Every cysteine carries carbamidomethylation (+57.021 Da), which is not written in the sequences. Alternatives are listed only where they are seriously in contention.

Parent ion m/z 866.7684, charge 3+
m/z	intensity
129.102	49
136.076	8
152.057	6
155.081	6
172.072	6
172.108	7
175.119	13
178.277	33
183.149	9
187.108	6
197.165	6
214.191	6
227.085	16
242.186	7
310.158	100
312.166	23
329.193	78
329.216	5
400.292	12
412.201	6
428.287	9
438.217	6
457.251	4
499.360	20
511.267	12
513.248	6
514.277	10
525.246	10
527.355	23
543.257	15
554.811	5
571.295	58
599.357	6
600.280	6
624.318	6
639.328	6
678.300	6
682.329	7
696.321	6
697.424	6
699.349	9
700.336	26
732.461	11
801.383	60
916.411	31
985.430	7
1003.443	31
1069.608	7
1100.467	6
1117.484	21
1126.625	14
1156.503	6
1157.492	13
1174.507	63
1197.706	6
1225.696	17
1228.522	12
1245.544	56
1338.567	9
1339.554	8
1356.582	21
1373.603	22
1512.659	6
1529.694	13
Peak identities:
* 175.119 = y1
* 329.193 = y3
* 457.251 = y4
* 514.277 = y5
* 571.295 = y6
* 700.336 = y7
* 801.383 = y8
* 916.411 = y9
* 1003.443 = y10
* 1117.484 = y11
* 1174.507 = y12
* 1245.544 = y13
* 1373.603 = y14
* 1529.694 = y16
* 242.186 = b2
* 329.216 = b3
* 428.287 = b4
* 527.355 = b5
* 1069.608 = b8
* 1126.625 = b9
* 1225.696 = b10
* 312.166 = y3-NH3
* 682.329 = y7-H2O
* 985.430 = y10-H2O
* 1100.467 = y11-NH3
* 1156.503 = y12-H2O
* 1228.522 = y13-NH3
* 1356.582 = y14-NH3
* 678.300 = y14-H2O++
* 1512.659 = y16-NH3
* 697.424 = b7-H2O
* 554.811 = b9-H2O++
* 214.191 = a2
* 400.292 = a4
* 499.360 = a5
* 1197.706 = a10
* 155.081 = internal-PG
* 172.072 = internal-GN
* 187.108 = internal-SV
* 412.201 = internal-K[Biotin]G
* 511.267 = internal-K[Biotin]GV
* 513.248 = internal-TK[Biotin]G
* 525.246 = internal-STK[Biotin]-H2O
* 543.257 = internal-STK[Biotin]
* 600.280 = internal-STK[Biotin]G
* 639.328 = internal-K[Biotin]GVQ
Likeliest peptide: KISVVSTK[Biotin]GVQAGNSDTEGGQPGR [very likely]
Modifications: biotinylation on K8; Chemical formula: C107H180N34O39S; Mass error: -1.3 ppm; Explained intensity: 72%; Cleavages seen: 19 of 23; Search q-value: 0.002; Source protein: Apoptotic chromatin condensation inducer 1 (Acin1, B8JJ92); Location: 66-89

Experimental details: Sample organism: Mus musculus. The enzyme used for digestion was trypsin. Note that the data were acquired on LTQ Orbitrap with HCD fragmentation.